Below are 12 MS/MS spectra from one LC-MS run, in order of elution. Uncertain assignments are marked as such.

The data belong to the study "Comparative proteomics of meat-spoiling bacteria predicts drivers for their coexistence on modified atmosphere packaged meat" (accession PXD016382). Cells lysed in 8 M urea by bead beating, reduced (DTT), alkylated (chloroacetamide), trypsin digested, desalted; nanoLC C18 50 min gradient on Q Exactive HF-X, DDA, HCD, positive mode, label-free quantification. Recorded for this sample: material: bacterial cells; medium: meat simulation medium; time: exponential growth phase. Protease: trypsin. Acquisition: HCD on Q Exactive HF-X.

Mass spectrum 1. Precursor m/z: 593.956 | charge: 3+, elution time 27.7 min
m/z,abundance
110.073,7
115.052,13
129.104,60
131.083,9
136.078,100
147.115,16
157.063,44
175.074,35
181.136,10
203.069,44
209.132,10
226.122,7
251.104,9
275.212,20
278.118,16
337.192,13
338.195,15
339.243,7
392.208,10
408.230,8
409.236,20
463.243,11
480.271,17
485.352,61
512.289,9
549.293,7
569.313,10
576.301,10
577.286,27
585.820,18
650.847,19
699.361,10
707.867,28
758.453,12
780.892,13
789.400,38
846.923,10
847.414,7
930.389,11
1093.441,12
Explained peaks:
ion	m/z
y(1) +K	147.115
y(2) +K	275.212
y(4) +PI	485.352
y(7) +TGD	758.453
y(9)^2+ +HQ	512.289
y(10)^2+ +N	569.313
y(11)^2+ +Y	650.847
y(12)^2+ +N	707.867
y(13)^2+ +Y	789.400
y(14)^2+ +D	846.923
b(2) +SD	203.069
y(1)-H2O	129.104
y(12)-NH3^2+	699.361
y(13)-NH3^2+	780.892
a(2)	175.074
internal-YN	278.118
internal-PIK	339.243
Imm-H	110.073
Imm-Y	136.078
Suggested sequence: SDYNYNHQTGDPIKK [confident, 99%]
Explained intensity: 64%
Protein: Lipoteichoic acid synthase (ltaSB, A0A1D2LX46)
Position in protein: 637-651
Order not shown by the fragments: H7-Q8, T9-D11, P12-I13

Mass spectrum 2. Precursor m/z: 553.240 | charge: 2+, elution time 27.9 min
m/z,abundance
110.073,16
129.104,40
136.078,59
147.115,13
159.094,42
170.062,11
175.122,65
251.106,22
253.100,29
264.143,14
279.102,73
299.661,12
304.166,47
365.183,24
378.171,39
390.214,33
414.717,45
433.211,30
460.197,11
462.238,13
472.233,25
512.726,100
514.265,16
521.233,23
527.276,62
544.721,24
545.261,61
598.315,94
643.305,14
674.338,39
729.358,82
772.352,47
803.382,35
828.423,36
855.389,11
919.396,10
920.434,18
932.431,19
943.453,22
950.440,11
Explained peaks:
ion	m/z
y(1) +R	175.122
y(4) +HMA	514.265
y(5) +E	643.305
y(6) +E	772.352
y(7) +M(+15.99)	919.396
y(7)^2+	460.197
y(6)-NH3^2+	378.171
y(7)-CH4SO	855.389
precursor-NH3^2+	544.721
Imm-H	110.073
Imm-W	159.094
Suggested sequence: WM(+15.99)EEHMAR [confident, 99%]
Explained intensity: 21%
Order not shown by the fragments: H5-A7
Apparently also in the isolation window: YDVMAHSQR, charge 2, m/z 553.77; its peaks: b(2) 279.102, y(3) 390.214, y(4) 527.276, y(5) 598.315, y(6) 729.358, y(7) 828.423, y(8) 943.453

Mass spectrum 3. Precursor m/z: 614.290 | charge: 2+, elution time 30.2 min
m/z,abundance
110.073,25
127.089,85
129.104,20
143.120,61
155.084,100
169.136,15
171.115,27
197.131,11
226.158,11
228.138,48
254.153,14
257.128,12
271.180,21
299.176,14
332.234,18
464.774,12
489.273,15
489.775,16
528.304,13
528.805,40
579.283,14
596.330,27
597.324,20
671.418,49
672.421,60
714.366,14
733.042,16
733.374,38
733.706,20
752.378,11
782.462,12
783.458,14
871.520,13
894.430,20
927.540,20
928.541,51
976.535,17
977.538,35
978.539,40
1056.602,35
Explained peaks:
ion	m/z
y(5)	579.283
y(8) +DSI	894.430
Suggested sequence: M(+15.99)SVDSISETSR [tentative, 60%]

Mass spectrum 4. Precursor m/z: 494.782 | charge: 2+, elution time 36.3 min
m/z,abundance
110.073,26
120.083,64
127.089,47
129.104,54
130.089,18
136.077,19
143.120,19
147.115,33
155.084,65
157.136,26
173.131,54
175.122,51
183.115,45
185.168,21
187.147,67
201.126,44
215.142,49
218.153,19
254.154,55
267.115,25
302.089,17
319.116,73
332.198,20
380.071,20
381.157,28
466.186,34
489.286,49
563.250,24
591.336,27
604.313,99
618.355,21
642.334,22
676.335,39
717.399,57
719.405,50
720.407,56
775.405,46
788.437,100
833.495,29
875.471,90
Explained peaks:
ion	m/z
y(1) +R	175.122
y(4) +NVT	489.286
y(5) +D	604.313
y(6) +I	717.399
y(7) +A	788.437
y(8) +S	875.471
b(2) +LS	201.126
b(2)-H2O	183.115
b(3)-H2O	254.154
a(2)	173.131
Suggested sequence: LSAIDNVTR [confident, 99%]
Explained intensity: 38%
Order not shown by the fragments: N6-T8

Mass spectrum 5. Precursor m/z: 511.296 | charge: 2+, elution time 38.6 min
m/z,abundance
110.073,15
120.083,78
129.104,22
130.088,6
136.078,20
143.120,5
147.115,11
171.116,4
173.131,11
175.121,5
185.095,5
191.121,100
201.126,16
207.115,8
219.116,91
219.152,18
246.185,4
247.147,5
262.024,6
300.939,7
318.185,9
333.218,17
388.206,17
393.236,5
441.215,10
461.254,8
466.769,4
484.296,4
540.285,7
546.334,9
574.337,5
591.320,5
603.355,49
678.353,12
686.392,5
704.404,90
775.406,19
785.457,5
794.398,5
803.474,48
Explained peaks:
ion	m/z
y(1) +K	147.115
y(2) +V	246.185
y(3) +S	333.218
y(6) +GGV	546.334
y(7) +G	603.355
y(8) +T	704.404
y(9) +V	803.474
b(2) +AF	219.116
b(3) +V	318.185
y(1)-H2O	129.104
y(1)-NH3	130.088
y(8)-H2O	686.392
y(9)-H2O	785.457
y(9)-H2O^2+	393.236
y(10)-H2O^2+	466.769
a(2)	191.121
internal-VT-CO	173.131
internal-VT	201.126
internal-FV-CO	219.152
internal-FV	247.147
Imm-F	120.083
Suggested sequence: AFVTGGGVSVK [confident, 99%]
Explained intensity: 78%
Order not shown by the fragments: A1-F2, G6-V8

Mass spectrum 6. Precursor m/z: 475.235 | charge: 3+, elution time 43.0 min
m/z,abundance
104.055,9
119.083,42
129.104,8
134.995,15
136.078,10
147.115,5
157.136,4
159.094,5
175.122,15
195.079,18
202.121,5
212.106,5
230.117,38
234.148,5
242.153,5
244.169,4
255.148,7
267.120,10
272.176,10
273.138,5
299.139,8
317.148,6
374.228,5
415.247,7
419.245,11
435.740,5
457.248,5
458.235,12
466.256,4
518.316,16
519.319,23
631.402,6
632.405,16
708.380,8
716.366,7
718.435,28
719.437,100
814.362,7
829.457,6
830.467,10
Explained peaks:
ion	m/z
y(1) +K	147.115
y(2) +P	244.169
y(6)	716.366
y(7) +L	829.457
a(2)	267.120
Imm-M	104.055
Imm-Y	136.078
Imm-W	159.094
Suggested sequence: MYNWLDDNKPK [fairly confident, 90%]
Explained intensity: 11%
Protein: DnaD domain protein (BTBSAS_210005, A0A1D2KD25)
Position in protein: 233-243
Order not shown by the fragments: M1-W4, D6-K9

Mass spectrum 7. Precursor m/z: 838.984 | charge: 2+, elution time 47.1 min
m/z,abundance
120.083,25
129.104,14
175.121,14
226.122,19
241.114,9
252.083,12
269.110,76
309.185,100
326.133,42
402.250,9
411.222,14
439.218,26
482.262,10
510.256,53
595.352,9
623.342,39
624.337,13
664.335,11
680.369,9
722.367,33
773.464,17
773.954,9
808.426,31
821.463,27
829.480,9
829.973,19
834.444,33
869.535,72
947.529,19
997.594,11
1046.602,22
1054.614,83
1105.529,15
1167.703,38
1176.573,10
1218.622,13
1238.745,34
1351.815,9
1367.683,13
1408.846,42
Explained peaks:
ion	m/z
y(1) +R	175.121
y(3) +VQ	402.250
y(8)	869.535
y(9) +Q	997.594
y(10) +G	1054.614
y(11) +I	1167.703
y(12) +A	1238.745
y(13) +L	1351.815
y(14) +G	1408.846
y(15)^2+ +H	773.464
b(2) +MH	269.110
b(3) +G	326.133
b(4) +L	439.218
b(5) +A	510.256
b(6) +I	623.342
b(7) +G	680.369
b(8) +Q	808.426
a(2)	241.114
a(4)	411.222
a(5)	482.262
precursor-H2O^2+	829.973
internal-QP	226.122
Suggested sequence: MHGLAIGQPSALVVQR [confident, 99%]
Explained intensity: 63%
Protein: Energy-coupling factor transporter ATP-binding protein EcfA2 (ecfAB, A0A1D2KUS5)
Position in protein: 240-255
Order not shown by the fragments: P9-V13, V14-Q15
Apparently also in the isolation window: MGNQSIVIGITGGTGSGK, charge 2, m/z 838.95; its peaks: y(8) 664.335, y(10) 834.444, y(11) 947.529, y(12) 1046.602

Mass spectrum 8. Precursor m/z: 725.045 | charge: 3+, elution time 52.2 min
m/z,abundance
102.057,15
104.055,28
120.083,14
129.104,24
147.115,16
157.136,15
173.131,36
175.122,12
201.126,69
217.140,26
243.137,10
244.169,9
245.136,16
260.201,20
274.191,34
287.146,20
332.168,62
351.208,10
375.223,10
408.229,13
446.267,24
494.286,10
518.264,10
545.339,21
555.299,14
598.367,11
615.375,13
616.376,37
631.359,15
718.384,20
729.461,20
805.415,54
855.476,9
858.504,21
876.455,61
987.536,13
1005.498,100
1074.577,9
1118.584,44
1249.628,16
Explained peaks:
ion	m/z
y(1) +K	147.115
y(2) +L	260.201
y(4) +AD	446.267
y(5) +V	545.339
y(6) +A	616.376
y(7) +L	729.461
y(8) +E	858.504
y(10) +SE	1074.577
b(6)	598.367
b(9) +EGA	855.476
y(1)-H2O	129.104
b(20)-NH3^2+	1005.498
a(2)	157.136
Imm-E	102.057
Suggested sequence: AIKDAVEGAEDSEELAVADLK [confident, 99%]
Explained intensity: 35%
Protein: N-acetylmuramic acid 6-phosphate etherase (murQ, A0A1D2KD16)
Position in protein: 104-124
Order not shown by the fragments: A1-V6, E7-A9, E10-D11, S12-E13, A18-D19
Apparently also in the isolation window: SLMIEASSIEDVR, charge 2, m/z 725.38; its peaks: y(1) 175.122, b(2) 201.126, y(2) 274.191, b(3) 332.168, y(4) 518.264, y(6) 718.384, y(7) 805.415, y(8) 876.455, y(10) 1118.584, y(11) 1249.628

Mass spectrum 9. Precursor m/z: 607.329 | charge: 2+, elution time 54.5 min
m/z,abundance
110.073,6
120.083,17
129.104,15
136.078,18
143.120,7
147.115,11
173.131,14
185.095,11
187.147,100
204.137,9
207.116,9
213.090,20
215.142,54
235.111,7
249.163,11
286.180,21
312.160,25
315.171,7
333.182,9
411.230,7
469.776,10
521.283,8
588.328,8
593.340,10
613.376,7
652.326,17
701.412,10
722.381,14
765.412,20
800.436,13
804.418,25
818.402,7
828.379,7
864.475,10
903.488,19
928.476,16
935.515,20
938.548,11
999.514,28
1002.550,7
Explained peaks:
ion	m/z
y(1) +K	147.115
y(4) +NM(+15.99)L	521.283
y(5) +M	652.326
y(6) +L	765.412
y(7) +Y	928.476
y(8) +A	999.514
b(2) +TL	215.142
b(3) +A	286.180
y(1)-H2O	129.104
y(5)-CH4SO	588.328
y(6)-CH4SO	701.412
y(7)-CH4SO	864.475
y(8)-CH4SO	935.515
a(2)	187.147
internal-AY-CO	207.116
internal-AY	235.111
Imm-Y	136.078
Suggested sequence: TLAYLMNM(+15.99)LK [confident, 98%]
Explained intensity: 58%
Protein: Hypoxanthine phosphoribosyltransferase (hpt, A0A1D2L0M0)
Position in protein: 106-115
Order not shown by the fragments: T1-L2, N7-L9
Apparently also in the isolation window: MSHISTGGGASLEFIEGK, charge 3, m/z 607.64; its peaks: y(2) 204.137, y(3) 333.182, y(5) 593.340, y(6) 722.381, b(9) 828.379

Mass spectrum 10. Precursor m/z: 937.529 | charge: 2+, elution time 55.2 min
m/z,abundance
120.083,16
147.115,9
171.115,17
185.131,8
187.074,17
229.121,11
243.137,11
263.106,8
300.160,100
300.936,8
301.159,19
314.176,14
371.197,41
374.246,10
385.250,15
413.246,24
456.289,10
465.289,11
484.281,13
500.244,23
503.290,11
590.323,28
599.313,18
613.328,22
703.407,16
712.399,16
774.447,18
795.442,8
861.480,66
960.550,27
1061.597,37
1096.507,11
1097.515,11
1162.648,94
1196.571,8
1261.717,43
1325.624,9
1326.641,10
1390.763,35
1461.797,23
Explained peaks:
ion	m/z
y(1) +K	147.115
y(3) +QV	374.246
y(4) +E	503.290
y(5) +S	590.323
y(6) +L	703.407
y(7) +A	774.447
y(8) +S	861.480
y(9) +V	960.550
y(10) +T	1061.597
y(11) +T	1162.648
y(12) +V	1261.717
y(13) +E	1390.763
y(14) +A	1461.797
b(2) +IG	171.115
b(3) +E	300.160
b(4) +L	413.246
b(5) +A	484.281
b(6) +E	613.328
b(7) +V	712.399
b(8)-H2O	795.442
a(4)	385.250
a(5)	456.289
internal-LA	185.131
internal-GE	187.074
internal-EV	229.121
internal-EL	243.137
internal-ELA	314.176
internal-GELA	371.197
Suggested sequence: IGELAEVTTVSALSEQVK [fairly confident, 90%]
Explained intensity: 83%
Order not shown by the fragments: I1-G2, Q16-V17

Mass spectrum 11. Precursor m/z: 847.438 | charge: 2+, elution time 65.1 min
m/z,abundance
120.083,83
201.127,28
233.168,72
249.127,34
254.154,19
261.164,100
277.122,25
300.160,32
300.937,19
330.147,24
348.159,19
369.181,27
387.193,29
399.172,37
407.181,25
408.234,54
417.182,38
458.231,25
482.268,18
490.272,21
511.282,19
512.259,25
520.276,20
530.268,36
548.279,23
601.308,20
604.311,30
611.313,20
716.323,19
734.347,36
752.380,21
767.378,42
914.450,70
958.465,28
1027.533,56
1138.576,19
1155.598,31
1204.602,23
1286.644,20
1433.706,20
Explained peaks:
ion	m/z
y(4)	490.272
y(5) +N	604.311
y(6) +Y	767.378
y(7) +F	914.450
y(8) +L	1027.533
y(9) +Q	1155.598
y(10) +M	1286.644
y(11) +F	1433.706
b(2) +LF	261.164
b(3) +F	408.234
b(9)	1204.602
y(9)-NH3	1138.576
a(2)	233.168
internal-NNT	330.147
internal-FMQ	407.181
Imm-F	120.083
Suggested sequence: LFFMQLFYNNTQK [confident, 99%]
Explained intensity: 53%
Order not shown by the fragments: L1-F2, N10-K13

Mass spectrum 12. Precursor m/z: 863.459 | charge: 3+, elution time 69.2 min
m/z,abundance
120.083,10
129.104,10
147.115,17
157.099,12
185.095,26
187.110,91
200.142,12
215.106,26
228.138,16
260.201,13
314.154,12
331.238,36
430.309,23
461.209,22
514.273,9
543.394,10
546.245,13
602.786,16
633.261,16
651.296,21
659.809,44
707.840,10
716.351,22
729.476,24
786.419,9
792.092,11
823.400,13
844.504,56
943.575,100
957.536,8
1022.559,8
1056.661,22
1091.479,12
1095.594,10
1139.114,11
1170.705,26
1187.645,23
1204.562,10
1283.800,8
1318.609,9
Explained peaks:
ion	m/z
y(1) +K	147.115
y(2) +L	260.201
y(3) +A	331.238
y(4) +V	430.309
y(5) +L	543.394
y(6) +W	729.476
y(7) +D	844.504
y(8) +V	943.575
y(9) +I	1056.661
y(10) +N	1170.705
y(11) +L	1283.800
y(17)^2+	957.536
y(19)^2+ +FE	1095.594
y(20)^2+ +S	1139.114
y(21)^2+ +P	1187.645
y(21)^3+	792.092
b(2) +DV	215.106
b(15)^2+	823.400
y(1)-H2O	129.104
a(2)	187.110
internal-PS-CO	157.099
internal-PS	185.095
internal-LN-CO	200.142
internal-LN	228.138
internal-PSFE	461.209
internal-IVDW	514.273
internal-PSFEGD	633.261
Imm-F	120.083
Suggested sequence: DVPSFEGDKNSELNIVDWLVALK [confident, 99%]
Explained intensity: 78%
Protein: Tyrosine--tRNA ligase (tyrS, A0A1D2LXI2)
Position in protein: 341-363
Order not shown by the fragments: D1-V2, F5-E6, G7-E12